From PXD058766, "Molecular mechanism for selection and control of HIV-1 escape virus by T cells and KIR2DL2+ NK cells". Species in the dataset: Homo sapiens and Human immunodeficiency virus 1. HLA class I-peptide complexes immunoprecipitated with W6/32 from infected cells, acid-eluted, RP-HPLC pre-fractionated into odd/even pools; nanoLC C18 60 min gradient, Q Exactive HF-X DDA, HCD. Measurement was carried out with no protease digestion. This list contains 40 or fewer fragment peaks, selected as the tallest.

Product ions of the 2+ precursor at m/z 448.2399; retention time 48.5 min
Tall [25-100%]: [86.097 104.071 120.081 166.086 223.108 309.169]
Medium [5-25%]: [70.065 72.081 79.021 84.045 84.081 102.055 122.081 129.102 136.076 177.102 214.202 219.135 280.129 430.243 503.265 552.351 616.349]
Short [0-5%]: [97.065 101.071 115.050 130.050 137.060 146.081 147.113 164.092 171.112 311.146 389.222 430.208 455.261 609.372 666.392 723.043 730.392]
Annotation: 166.086 is y1 +F | 223.108 is y2 +G | 280.129 is y3 +G | 389.222 is b3 +KM[Oxidation]I | 503.265 is b5 +GG | 616.349 is b6 +I | 730.392 is b8 +GG | 552.351 is b6-CH4SO | 609.372 is b7-CH4SO | 666.392 is b8-CH4SO | 115.050 is internal-GG | 171.112 is internal-IG | 84.081 is K-NH3 immonium | 86.097 is L/I immonium | 120.081 is F immonium
Possible identities:
1) KM[Oxidation]IGGIGGF	98%
Share of listed intensity explained: 54%
Backbone bonds with an ion: 5 of 8
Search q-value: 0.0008
Precursor neutral mass: 894.465 Da
Residues whose order the peaks leave open: K1-I3